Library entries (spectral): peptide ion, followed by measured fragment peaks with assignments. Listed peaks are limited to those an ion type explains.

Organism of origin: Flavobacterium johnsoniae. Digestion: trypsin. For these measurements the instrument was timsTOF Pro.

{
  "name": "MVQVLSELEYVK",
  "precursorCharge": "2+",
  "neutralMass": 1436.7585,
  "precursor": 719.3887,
  "mz_array": [203.123,359.177,406.197,409.244,458.246,538.286,571.320,604.331,651.377,780.422,867.446,963.521,980.532,1029.542,1079.595,1189.629,1207.649],
  "intensity_array": [25,625,27,80,277,43,42,28,114,127,912,36,999,32,516,899,131],
  "annotation": ["a2","b3","internal LEY","y3","b4","y4","b5","y10 2+","y5","y6","y7","y8-NH3","y8","b9","y9","y10-H2O","y10"]
}
Confidence in the match: 0.99